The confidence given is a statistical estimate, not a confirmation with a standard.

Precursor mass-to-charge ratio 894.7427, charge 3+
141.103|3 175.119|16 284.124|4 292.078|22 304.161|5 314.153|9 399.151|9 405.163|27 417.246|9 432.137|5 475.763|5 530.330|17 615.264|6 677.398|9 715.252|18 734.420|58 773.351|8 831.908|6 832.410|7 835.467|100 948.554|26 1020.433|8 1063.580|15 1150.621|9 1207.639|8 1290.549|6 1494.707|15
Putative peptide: MC[+57.0215]LLNWSDPADDGGSDITGFIIER
ID confidence: confident
PTMs: carbamidomethylation on C2 | Formula: C115H176N30O40S2 | Calculated mass: 2681.2102 Da | Precursor error: -1.4 ppm | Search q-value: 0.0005 | Taxon: Mus musculus | Observed mass: 2681.206 Da
Fragment assignments: 175.119 y1; 284.124 DPA internal; 292.078 b2; 304.161 y2; 399.151 DPAD internal; 405.163 b3; 417.246 y3; 530.330 y4; 615.264 b5-NH3; 677.398 y5; 734.420 y6; 831.908 y16^2; 832.410 y16^2 isotope; 835.467 y7; 948.554 y8; 1020.433 b8; 1063.580 y9; 1150.621 y10; 1207.639 y11; 1494.707 y14

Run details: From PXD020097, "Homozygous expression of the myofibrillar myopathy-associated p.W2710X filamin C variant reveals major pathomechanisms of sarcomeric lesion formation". Species of origin: Mus musculus. Conditions of this sample: material: soleus muscle fiber sarcoplasm, laser-microdissected; extract: tryptic digest. The proteins underwent trypsin digestion. The instrument was Q Exactive.